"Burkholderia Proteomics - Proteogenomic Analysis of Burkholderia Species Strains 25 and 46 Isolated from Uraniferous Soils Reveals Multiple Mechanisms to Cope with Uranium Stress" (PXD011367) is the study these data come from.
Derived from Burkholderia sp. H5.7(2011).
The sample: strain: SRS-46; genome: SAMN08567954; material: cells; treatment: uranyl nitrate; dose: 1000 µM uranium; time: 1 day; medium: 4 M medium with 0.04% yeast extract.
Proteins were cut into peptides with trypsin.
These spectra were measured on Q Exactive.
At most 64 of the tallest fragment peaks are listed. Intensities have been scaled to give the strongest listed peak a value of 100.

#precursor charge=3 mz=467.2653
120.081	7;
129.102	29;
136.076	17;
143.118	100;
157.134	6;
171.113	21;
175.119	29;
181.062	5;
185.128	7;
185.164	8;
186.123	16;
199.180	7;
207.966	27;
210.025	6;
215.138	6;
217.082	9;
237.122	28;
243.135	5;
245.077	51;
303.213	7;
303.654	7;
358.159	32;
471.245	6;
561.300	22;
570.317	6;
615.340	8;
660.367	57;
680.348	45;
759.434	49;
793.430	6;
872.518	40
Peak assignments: 175.119 is y1; 303.213 is y2; 561.300 is y4; 660.367 is y5; 759.434 is y6; 872.518 is y7; 615.340 is y10++; 171.113 is b2; 143.118 is a2; 215.138 is int EI-CO; 217.082 is int DE-CO; 243.135 is int EI; 245.077 is int DE; 358.159 is int LDE; 471.245 is int LDEI
Sequence: GLDEILVVEEKR
Match confidence: 99%
Mods: none
Formula: C61H106N16O21
Calculated mass: 1398.7718 Da
Precursor error: +1.6 ppm
Explained intensity: 66%
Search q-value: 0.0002
Observed mass: 1398.774 Da
Order not shown by the fragments: G1-L2, D3-I5